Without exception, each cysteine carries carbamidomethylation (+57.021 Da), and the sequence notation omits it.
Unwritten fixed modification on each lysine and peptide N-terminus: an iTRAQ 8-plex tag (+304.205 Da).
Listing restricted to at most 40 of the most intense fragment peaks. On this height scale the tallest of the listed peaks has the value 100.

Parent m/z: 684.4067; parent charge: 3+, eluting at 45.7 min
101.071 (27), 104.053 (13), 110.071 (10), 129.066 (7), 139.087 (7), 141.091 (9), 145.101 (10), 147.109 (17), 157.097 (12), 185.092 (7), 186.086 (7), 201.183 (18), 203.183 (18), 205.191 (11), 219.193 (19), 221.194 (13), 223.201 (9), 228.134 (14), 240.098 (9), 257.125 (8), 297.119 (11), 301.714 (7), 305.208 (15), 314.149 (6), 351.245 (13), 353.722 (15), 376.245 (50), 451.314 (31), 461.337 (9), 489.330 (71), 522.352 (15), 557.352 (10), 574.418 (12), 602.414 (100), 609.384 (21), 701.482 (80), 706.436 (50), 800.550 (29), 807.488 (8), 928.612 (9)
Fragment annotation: 451.31 = y1+, 522.35 = y2+, 609.38 = y3+, 706.44 = y4+, 353.72 = y4++, 807.49 = y5+, 376.25 = b1+, 489.33 = b2+, 602.41 = b3+, 701.48 = b4+, 800.55 = b5+, 928.61 = b6+, 461.34 = a2+, 574.42 = a3+, 157.10 = int(PS-CO), 185.09 = int(PS), 186.09 = int(QG), 228.13 = int(VQ), 257.13 = int(QQ), 101.07 = imm(Q), 104.05 = imm(M)
Proposed peptides:
#1 ALIVVQQGMTPSAK [firm]
Modified residues: only the fixed ones; Calculated monoisotopic mass: 2050.2070 Da; Precursor error: -4.3 ppm; Backbone bonds with an ion: 11 of 13; Measured neutral mass: 2050.198 Da

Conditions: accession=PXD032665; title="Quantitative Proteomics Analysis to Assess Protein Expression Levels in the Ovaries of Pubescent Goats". The sample originates from Capra hircus. The enzyme used for digestion was trypsin. Instrument = Q Exactive HF.